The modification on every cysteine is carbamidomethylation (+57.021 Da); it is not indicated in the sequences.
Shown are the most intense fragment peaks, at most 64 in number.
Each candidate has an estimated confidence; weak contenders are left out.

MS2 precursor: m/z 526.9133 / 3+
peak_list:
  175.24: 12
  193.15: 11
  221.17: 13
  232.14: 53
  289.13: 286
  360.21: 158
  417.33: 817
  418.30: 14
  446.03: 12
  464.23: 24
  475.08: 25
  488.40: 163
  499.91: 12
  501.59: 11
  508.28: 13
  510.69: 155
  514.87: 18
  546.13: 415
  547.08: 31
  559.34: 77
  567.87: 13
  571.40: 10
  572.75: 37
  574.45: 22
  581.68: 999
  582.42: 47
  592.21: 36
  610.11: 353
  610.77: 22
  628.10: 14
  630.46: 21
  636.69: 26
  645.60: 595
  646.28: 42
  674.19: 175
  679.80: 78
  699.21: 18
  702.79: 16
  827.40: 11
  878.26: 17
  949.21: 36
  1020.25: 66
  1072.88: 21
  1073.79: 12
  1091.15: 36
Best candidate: GYGGEGASGAAAAAAGAGGR
Estimated probability: 99%
Other candidates: none found
Theoretical neutral mass: 1577.7182 Da
Error: -0.1 ppm
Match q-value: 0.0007
Protein match: Major ampullate spidroin 3C variant 1 (MaSp3C1, A0A8X6USJ2)
Species: Nephila pilipes
Precursor neutral mass: 1577.718 Da
Order taken from the database: G1-Y2, G3-E5, G6-A7, S8-A12, G19-R20
Annotation:
mz,ion
232.14,y2+
289.13,y3+
360.21,y4+
417.33,y5+
488.40,y6+
559.34,y7+
630.46,y8+
679.80,y18++
464.23,b5+
592.21,b7+
949.21,b12+
475.08,b12++
1020.25,b13+
510.69,b13++
546.13,b14++
581.68,b15++
610.11,b16++
645.60,b17++
674.19,b18++
572.75,b15-H2O++
636.69,b17-H2O++
418.30,y5+ iso1

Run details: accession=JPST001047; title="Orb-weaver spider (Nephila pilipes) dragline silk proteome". The material is from Nephila pilipes. Sample details: material: dragline silk. Digestion was done with trypsin. Data acquired on LTQ Orbitrap. Expect fragment mass errors of up to 0.5 m/z.